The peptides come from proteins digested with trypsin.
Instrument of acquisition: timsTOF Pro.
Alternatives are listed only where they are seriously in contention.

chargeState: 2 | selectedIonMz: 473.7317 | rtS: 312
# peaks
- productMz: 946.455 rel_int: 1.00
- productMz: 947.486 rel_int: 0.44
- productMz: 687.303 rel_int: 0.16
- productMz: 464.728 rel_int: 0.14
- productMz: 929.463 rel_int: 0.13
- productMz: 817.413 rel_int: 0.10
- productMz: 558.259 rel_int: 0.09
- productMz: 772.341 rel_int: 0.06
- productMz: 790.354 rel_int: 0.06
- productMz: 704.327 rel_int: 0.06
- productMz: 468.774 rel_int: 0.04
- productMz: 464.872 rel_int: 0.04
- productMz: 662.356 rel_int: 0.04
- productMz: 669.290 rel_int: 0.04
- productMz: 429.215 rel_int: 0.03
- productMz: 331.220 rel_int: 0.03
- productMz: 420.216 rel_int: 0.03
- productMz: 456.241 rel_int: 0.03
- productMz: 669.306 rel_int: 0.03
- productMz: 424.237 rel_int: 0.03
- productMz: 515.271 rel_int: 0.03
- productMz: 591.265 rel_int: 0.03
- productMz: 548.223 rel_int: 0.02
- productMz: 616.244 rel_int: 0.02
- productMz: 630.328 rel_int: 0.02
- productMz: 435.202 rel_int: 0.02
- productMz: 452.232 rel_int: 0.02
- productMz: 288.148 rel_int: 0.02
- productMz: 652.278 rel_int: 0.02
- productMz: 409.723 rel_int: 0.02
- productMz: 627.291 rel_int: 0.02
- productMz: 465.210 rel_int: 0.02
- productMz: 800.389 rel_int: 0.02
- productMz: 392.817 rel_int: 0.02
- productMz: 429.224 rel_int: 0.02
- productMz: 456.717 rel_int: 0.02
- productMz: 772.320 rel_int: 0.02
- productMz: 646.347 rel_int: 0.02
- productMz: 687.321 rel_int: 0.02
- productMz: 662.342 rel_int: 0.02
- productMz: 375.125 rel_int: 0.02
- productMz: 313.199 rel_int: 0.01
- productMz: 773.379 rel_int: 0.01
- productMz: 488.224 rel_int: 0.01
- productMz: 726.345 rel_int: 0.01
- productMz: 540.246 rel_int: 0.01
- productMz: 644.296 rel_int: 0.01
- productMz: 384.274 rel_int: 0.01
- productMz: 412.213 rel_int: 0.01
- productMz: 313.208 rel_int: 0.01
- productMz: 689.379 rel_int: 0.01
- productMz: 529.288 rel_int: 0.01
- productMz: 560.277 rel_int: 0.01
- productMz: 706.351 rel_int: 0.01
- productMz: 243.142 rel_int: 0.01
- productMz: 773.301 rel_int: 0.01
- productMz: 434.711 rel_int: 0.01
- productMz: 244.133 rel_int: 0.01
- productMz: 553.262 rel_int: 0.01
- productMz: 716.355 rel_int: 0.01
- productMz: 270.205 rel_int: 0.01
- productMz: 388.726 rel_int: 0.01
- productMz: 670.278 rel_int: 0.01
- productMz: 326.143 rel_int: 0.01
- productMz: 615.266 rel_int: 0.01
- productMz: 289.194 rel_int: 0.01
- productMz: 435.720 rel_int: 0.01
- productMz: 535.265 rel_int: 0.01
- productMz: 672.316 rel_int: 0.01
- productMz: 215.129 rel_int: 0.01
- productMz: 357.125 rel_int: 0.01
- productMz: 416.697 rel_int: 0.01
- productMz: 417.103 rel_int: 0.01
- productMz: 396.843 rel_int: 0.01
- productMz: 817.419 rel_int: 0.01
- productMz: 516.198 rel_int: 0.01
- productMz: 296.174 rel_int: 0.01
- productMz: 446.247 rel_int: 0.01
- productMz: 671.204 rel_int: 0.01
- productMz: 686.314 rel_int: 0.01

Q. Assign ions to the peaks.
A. 331.220 y2 +RR, 446.247 y3 +D, 288.148 y4^2+ +E, 704.327 y5 +E, 817.419 y6 +L, 616.244 b5, 772.341 b6 +R, 313.208 y2-18, 429.224 y3-17, 558.259 y4-17, 686.314 y5-18, 687.303 y5-17, 800.389 y6-17, 464.728 precursor-18^2+, 946.455 precursor

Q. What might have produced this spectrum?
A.
  ELEEDRR [0.99]

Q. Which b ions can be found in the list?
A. b5 and b6.